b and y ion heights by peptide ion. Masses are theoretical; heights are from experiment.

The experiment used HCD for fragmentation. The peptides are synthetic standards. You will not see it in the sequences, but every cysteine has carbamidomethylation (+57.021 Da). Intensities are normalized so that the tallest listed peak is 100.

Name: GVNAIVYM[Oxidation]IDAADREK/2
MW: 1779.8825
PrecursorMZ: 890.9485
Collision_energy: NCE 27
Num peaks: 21
147.113 17 y1
271.140 25 b3
342.177 83 b4
432.257 25 y3
455.261 42 b5
547.283 8 y4
554.330 17 b6
614.287 8 y10++
618.321 17 y5
663.822 17 y11++
689.358 33 y6
720.364 8 y12++
755.882 17 y13++
804.385 42 y7
812.904 25 y14++
917.469 17 y8
1064.504 33 y9
1163.577 33 b11
1227.567 100 y10
1326.636 100 y11
1439.720 25 y12

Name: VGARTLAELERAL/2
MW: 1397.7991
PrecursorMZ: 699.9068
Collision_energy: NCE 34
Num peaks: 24
132.102 39 y1
157.097 20 b2
203.139 15 y2
228.134 25 b3
359.240 46 y3
384.235 28 b4
399.727 9 b8++
485.283 6 b5
488.283 15 y4
520.790 4 b10++
586.343 6 y10++
598.367 14 b6
598.841 100 b11++
601.367 45 y5
621.862 6 y11++
634.359 24 b12++
669.404 20 b7
730.409 25 y6
798.447 77 b8
801.446 51 y7
911.531 29 b9
914.531 37 y8
1015.578 51 y9
1040.573 39 b10

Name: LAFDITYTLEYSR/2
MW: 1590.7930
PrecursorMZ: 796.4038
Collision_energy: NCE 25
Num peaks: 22
175.119 3 y1
185.128 21 b2
262.151 6 y2
332.197 5 b3
425.214 11 y3
447.224 35 b4
554.257 16 y4
560.308 13 b5
573.295 2 y9++
661.356 7 b6
667.341 16 y5
704.343 9 y11++
768.389 38 y6
824.419 3 b7
925.467 2 b8
931.452 49 y7
1032.500 100 y8
1038.551 2 b9
1145.584 21 y9
1260.611 29 y10
1407.679 19 y11
1478.716 4 y12

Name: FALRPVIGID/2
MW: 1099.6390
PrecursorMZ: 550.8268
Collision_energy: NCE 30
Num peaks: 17
134.045 9 y1
219.113 7 b2
247.129 13 y2
304.150 4 y3
342.713 1 b6++
399.255 2 b7++
417.234 3 y4
427.766 15 b8++
484.308 2 b9++
488.298 8 b4
613.356 2 y6
684.419 16 b6
797.503 24 b7
854.525 100 b8
882.541 13 y8
953.578 4 y9
967.609 6 b9

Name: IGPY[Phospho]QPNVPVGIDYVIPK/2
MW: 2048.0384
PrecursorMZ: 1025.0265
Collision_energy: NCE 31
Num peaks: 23
147.113 9 y1
244.166 100 y2
268.166 2 b3
357.250 19 y3
456.318 5 y4
511.195 13 b4
619.381 11 y5
639.254 41 b5
734.408 7 y6
850.349 9 b7
904.514 10 y8
939.974 11 y16++
949.418 58 b8
968.484 5 y17++
1100.635 86 y10
1145.539 10 b10
1199.703 9 y11
1202.561 3 b11
1315.645 5 b12
1410.799 70 y13
1430.672 8 b13
1538.858 2 y14
1593.735 2 b14

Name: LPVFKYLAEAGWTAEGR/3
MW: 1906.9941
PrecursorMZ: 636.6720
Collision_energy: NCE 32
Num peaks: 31
175.119 4 y1
211.144 25 b2
232.140 18 y2
267.138 3 y5++
310.213 5 b3
360.177 6 y6++
361.183 15 y3
432.220 47 y4
457.281 3 b4
531.305 3 b9++
533.268 100 y5
566.824 1 b10++
585.376 4 b5
688.374 1 b12++
719.347 28 y6
726.367 4 y13++
748.439 9 b6
776.369 71 y7
799.902 8 y14++
847.406 37 y8
849.436 34 y15++
861.523 4 b7
897.962 8 y16++
932.560 5 b8
976.448 15 y9
1047.485 15 y10
1061.603 7 b9
1132.640 4 b10
1160.569 8 y11
1189.662 7 b11
1323.633 8 y12

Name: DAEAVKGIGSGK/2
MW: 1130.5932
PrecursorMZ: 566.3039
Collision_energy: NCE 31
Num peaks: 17
147.113 16 y1
187.071 68 b2
204.134 18 y2
291.166 11 y3
316.114 67 b3
348.188 33 y4
387.151 93 b4
408.751 33 y9++
473.272 73 y10++
486.219 27 b5
508.790 65 y11++
518.293 72 y6
646.388 100 y7
745.457 71 y8
784.420 12 b8
816.494 72 y9
945.536 31 y10

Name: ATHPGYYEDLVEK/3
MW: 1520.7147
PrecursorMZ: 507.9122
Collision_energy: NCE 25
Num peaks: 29
147.113 12 y1
173.092 2 b2
244.658 4 y4++
276.155 26 y2
302.171 4 y5++
310.151 15 b3
314.148 4 b6++
366.692 3 y6++
375.224 38 y3
395.680 15 b7++
448.224 22 y7++
460.201 15 b8++
464.225 11 b5
488.308 25 y4
517.714 10 b9++
529.756 1 y8++
574.256 3 b10++
603.335 100 y5
606.793 11 y10++
627.289 94 b6
675.322 3 y11++
725.846 8 y12++
732.377 88 y6
790.352 39 b7
895.441 16 y7
919.394 6 b8
1034.421 11 b9
1147.505 4 b10
1212.578 2 y10

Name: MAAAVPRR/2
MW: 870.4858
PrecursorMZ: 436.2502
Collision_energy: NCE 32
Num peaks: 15
175.119 96 y1
203.085 97 b2
264.174 14 y4++
274.122 78 b3
299.693 12 y5++
335.211 61 y6++
345.159 43 b4
370.730 100 y7++
428.273 73 y3
444.228 5 b5
527.341 23 y4
598.378 36 y5
669.415 61 y6
697.381 13 b7
740.453 46 y7

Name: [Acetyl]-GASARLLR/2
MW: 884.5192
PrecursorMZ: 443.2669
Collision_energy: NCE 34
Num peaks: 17
171.076 34 b2
175.119 100 y1
243.127 3 b5++
258.108 14 b3
279.198 3 y4++
288.203 16 y2
314.716 8 y5++
329.146 4 b4
358.232 7 y6++
393.751 7 y7++
401.287 30 y3
485.247 24 b5
557.388 1 y4
598.331 24 b6
628.425 2 y5
711.415 30 b7
715.457 2 y6

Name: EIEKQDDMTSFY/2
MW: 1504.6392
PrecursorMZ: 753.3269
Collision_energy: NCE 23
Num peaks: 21
182.081 43 y1
243.134 12 b2
329.150 100 y2
372.177 4 b3
416.182 19 y3
495.216 8 b8++
517.229 16 y4
545.740 11 b9++
589.256 13 b10++
628.330 6 b5
648.270 5 y5
662.790 7 b11++
743.357 9 b6
858.384 17 b7
989.424 27 b8
1006.382 5 y8
1090.472 40 b9
1134.477 9 y9
1177.504 75 b10
1263.520 20 y10
1324.573 16 b11

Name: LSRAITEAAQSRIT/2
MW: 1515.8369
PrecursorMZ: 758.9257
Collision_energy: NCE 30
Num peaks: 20
120.066 3 y1
201.123 6 b2
233.150 6 y2
357.224 23 b3
428.262 5 b4
541.346 7 b5
604.341 4 y5
642.855 100 b12++
658.868 9 y12++
675.378 9 y6
699.397 62 b13++
746.416 37 y7
771.436 26 b7
842.473 13 b8
875.458 12 y8
913.510 11 b9
976.506 35 y9
1041.569 12 b10
1089.590 11 y10
1160.627 26 y11